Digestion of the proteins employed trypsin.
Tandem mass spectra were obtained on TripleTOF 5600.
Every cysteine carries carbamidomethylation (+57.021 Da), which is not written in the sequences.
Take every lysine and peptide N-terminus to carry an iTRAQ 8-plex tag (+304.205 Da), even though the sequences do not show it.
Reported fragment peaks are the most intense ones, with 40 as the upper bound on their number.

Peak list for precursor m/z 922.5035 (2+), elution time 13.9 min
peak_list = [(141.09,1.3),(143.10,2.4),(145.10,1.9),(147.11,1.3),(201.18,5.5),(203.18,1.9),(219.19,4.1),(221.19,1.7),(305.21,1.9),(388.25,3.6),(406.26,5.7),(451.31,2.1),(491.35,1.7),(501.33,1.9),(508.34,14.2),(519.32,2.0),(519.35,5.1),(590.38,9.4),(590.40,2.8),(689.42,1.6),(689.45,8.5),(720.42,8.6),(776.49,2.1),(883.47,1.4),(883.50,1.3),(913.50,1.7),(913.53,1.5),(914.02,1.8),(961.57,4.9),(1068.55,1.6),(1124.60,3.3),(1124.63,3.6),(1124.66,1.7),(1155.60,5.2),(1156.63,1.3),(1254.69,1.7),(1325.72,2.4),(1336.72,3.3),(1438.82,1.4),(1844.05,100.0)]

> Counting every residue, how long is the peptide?
The peptide is 12 residues long.

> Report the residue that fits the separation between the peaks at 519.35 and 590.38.
For a gap of 71.03, the match is alanine (A), with residue mass 71.04.

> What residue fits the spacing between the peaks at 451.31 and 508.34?
The step is 57.03; glycine (G) has residue mass 57.02 and matches it.

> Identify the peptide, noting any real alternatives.
1. TLAVSANYPDGK 0.99

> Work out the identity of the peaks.
1844.05 is p | 508.34 is y2 | 590.38 is b3 | 720.42 is y4 | 689.45 is b4 | 406.26 is b1 | 1155.60 is y8 | 519.35 is b2 | 961.57 is b7 | 1124.63 is b8 | 1336.72 is b10 | 1325.72 is y10 | 451.31 is y1 | 776.49 is b5 | 305.21 is intact tag | 501.33 is b2-H2O | 914.02 is p-NH3^2+ | 1254.69 is y9 | 491.35 is a2 | 1068.55 is y7 | 913.53 is p-H2O^2+ | 883.47 is y5